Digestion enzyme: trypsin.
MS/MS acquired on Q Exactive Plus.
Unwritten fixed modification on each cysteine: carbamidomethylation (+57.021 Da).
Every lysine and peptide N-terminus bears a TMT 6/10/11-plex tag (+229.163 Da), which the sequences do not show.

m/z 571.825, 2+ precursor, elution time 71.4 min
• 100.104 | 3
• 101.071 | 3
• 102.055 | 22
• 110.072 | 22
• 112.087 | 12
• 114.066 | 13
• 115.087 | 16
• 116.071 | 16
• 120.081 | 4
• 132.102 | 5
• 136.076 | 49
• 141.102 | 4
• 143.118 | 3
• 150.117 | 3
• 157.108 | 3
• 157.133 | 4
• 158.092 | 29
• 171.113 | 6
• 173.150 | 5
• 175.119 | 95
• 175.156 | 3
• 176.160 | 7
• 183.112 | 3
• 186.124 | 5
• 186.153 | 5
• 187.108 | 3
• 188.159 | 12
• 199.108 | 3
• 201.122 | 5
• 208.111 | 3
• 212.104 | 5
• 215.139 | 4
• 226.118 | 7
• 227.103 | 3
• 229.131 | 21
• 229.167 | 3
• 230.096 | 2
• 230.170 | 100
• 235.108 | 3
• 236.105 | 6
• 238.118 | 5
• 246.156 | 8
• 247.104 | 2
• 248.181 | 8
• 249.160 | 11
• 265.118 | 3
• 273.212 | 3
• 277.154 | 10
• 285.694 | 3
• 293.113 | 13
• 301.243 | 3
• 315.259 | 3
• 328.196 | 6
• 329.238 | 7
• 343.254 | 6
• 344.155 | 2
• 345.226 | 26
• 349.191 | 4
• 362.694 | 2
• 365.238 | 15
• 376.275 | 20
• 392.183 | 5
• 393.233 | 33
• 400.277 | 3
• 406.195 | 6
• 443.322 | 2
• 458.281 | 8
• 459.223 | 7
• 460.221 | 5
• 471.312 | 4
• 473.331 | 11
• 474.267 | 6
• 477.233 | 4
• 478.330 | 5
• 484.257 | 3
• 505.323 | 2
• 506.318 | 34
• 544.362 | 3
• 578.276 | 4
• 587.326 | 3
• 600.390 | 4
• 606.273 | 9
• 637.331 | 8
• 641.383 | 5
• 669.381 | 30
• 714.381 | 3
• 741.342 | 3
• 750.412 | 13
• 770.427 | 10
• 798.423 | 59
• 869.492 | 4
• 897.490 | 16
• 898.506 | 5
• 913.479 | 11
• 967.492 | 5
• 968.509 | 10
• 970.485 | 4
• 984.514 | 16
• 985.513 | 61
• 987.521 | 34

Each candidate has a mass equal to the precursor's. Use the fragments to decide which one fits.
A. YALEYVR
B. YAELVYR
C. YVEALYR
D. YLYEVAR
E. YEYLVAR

Best fit: D

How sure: 99%
Ions assigned: y(1) 175.119 | y(2) 246.156 | y(3) 345.226 | y(4) 474.267 | y(5) 637.331 | y(6) 750.412 | b(1) 393.233 | b(2) 506.318 | b(3) 669.381 | b(4) 798.423 | b(5) 897.490 | y(1)-H2O 157.108 | y(1)-NH3 158.092 | y(2)-NH3 229.131 | y(3)-NH3 328.196 | a(1) 365.238 | a(3) 641.383 | a(4) 770.427 | a(5) 869.492 | VA-CO internal 143.118 | VA internal 171.113 | LY-CO internal 249.160 | YE-CO internal 265.118 | LY internal 277.154 | YE internal 293.113 | YEV internal 392.183 | LYE internal 406.195 | imm E 102.055 | imm R-NH3 112.087 | imm Y 136.076 | whole tag 230.170